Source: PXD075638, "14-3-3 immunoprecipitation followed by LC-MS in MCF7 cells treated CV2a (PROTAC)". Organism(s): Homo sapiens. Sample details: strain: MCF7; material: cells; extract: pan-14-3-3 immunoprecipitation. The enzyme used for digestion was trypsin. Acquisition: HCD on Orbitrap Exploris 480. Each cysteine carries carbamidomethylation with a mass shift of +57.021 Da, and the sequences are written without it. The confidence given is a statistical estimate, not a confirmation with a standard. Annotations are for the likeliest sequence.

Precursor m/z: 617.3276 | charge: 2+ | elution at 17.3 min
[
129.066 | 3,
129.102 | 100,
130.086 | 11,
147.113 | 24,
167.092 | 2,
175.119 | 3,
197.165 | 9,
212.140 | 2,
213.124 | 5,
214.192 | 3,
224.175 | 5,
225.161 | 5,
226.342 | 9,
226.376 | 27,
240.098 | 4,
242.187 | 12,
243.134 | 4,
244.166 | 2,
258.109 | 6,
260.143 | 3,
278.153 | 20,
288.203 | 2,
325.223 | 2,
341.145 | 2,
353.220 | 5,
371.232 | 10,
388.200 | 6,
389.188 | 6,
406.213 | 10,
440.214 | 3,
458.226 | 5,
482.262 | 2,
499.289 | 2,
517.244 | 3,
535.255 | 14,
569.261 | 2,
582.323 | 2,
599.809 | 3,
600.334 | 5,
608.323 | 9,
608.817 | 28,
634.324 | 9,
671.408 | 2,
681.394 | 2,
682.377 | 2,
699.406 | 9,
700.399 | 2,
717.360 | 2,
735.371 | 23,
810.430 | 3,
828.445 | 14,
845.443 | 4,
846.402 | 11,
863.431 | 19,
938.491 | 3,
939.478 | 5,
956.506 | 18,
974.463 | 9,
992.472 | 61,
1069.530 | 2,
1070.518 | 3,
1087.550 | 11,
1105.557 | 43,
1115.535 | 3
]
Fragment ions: y1-18 (129.102), y8 (992.472), y9 (1105.557), precursor-17(2+) (608.817), y1 (147.113), y6 (735.371), y2 (278.153), y7 (863.431), b8 (956.506), y4 (535.255), b7 (828.445), b2 (242.187), y1-17 (130.086), b9 (1087.550), y7-17 (846.402), y3 (406.213), b3 (371.232), precursor-18(2+) (608.323), y8-18 (974.463), b6 (699.406), y5 (634.324), y3-17 (389.188), y3-18 (388.200), int. EQ (258.109), b2-17 (225.161), b5 (600.334), int. EQTV (458.226), b2-18 (224.175), b8-17 (939.478), b3-18 (353.220), int. EQ-18 (240.098), int. LE (243.134), b9-17 (1070.518), y4-18 (517.244), y2-18 (260.143), b7-18 (810.430), b8-18 (938.491), a2 (214.192), b4 (499.289), b4-17 (482.262), b6-17 (682.377), b5-18 (582.323), b9-18 (1069.530), b6-18 (681.394), a6 (671.408), y6-18 (717.360)
Peptide call: KLEQTVEQMK
Probability correct: 0.99
Other contenders: none close
Molecular formula: C52H92N14O18S | Theoretical neutral mass: 1232.6435 Da | Matched intensity: 87% | Bond coverage: 9 of 9 | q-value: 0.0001 | Source protein: Calcium-binding and coiled-coil domain-containing protein 2 (CALCOCO2, Q13137) | Position in protein: 281-290 | Organism: Homo sapiens | Precursor neutral mass: 1232.641 Da | Residues whose order the peaks leave open: none